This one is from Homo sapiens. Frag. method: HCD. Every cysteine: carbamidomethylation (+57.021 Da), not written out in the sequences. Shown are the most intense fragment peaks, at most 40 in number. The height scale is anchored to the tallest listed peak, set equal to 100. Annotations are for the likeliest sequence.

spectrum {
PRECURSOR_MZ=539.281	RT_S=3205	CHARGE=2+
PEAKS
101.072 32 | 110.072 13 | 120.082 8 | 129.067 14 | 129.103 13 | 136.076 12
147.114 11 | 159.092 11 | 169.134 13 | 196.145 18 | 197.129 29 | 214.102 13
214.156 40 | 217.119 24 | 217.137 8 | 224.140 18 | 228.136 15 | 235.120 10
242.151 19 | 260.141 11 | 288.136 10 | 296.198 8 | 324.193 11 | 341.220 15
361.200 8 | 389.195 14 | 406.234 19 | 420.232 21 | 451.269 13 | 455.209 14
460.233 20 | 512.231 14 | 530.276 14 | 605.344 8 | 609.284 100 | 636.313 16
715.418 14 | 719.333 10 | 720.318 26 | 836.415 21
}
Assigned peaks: {"y4+": 455.209, "y5+": 512.231, "y6+": 609.284, "y8+": 836.415, "b2+": 242.151, "b3+": 341.220, "y7-NH3+": 720.318, "b2-H2O+": 224.140, "b3-NH3+": 324.193, "b4-H2O+": 451.269, "b6-H2O+": 605.344, "b8-H2O++": 420.232, "a1+": 101.072, "a2+": 214.156, "parent-H2O++": 530.276, "internal-VQ": 228.136, "internal-PH": 235.120, "internal-PGPH": 389.195, "internal-PGPHA": 460.233, "imm. H": 110.072}
Sequence: QLVQPGPHAM
Reliability: 0.99
Competing matches: none found
Modified residues: none; Formula: C47H76N14O13S; Calculated monoisotopic mass: 1076.5437 Da; Share of listed intensity explained: 62%; From protein: Serine protease 27 (PRSS27, Q9BQR3); Species: Homo sapiens; Measured neutral mass: 1076.547 Da